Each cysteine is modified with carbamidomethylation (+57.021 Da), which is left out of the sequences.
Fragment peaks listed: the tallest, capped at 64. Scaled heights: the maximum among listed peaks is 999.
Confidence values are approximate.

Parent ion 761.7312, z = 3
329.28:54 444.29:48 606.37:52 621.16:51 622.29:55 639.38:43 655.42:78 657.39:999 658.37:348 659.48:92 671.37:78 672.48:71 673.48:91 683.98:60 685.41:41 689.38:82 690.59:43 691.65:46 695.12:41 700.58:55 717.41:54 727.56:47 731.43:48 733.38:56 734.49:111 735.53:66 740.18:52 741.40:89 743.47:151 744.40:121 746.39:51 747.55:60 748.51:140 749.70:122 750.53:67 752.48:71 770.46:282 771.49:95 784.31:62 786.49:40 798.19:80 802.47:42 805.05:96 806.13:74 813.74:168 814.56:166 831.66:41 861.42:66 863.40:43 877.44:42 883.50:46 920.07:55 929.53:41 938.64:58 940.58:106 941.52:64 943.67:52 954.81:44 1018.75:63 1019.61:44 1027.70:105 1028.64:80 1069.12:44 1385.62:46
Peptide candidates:
#1 LDYTLKPM[+31.9898]DFSGIIPALQTK (85%)
Modifications: dioxidation on M8; Theoretical neutral mass: 2282.1868 Da; Precursor error: -6.6 ppm; Measured neutral mass: 2282.172 Da
Ions assigned:
329.28 54 y6^2+
444.29 48 unassigned
606.37 52 b5
621.16 51 unassigned
622.29 55 unassigned
639.38 43 y6-H2O
655.42 78 unassigned
657.39 999 y6
658.37 348 y6 isotope
659.48 92 unassigned
671.37 78 unassigned
672.48 71 unassigned
673.48 91 unassigned
683.98 60 unassigned
685.41 41 unassigned
689.38 82 unassigned
690.59 43 unassigned
691.65 46 unassigned
695.12 41 unassigned
700.58 55 unassigned
717.41 54 b6-NH3
727.56 47 unassigned
731.43 48 unassigned
733.38 56 unassigned
734.49 111 b6
735.53 66 b6 isotope
740.18 52 unassigned
741.40 89 unassigned
743.47 151 unassigned
744.40 121 unassigned
746.39 51 unassigned
747.55 60 unassigned
748.51 140 b13-H2O^2+
749.70 122 unassigned
750.53 67 unassigned
752.48 71 y7-H2O
770.46 282 y7
771.49 95 y7 isotope
784.31 62 unassigned
786.49 40 unassigned
798.19 80 unassigned
802.47 42 unassigned
805.05 96 b14-H2O^2+
806.13 74 unassigned
813.74 168 b14^2+
814.56 166 unassigned
831.66 41 unassigned
861.42 66 unassigned
863.40 43 unassigned
877.44 42 unassigned
883.50 46 y8
920.07 55 unassigned
929.53 41 unassigned
938.64 58 unassigned
940.58 106 y9
941.52 64 y9 isotope
943.67 52 unassigned
954.81 44 unassigned
1018.75 63 unassigned
1019.61 44 unassigned
1027.70 105 y10
1028.64 80 y10 isotope
1069.12 44 b19^2+
1385.62 46 unassigned

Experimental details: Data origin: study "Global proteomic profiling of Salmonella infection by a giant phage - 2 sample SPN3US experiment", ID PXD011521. The protein sample was treated with trypsin for digestion. Note that the instrument was LTQ Orbitrap Velos. Low-resolution MS/MS; allow 0.5 m/z on fragment masses.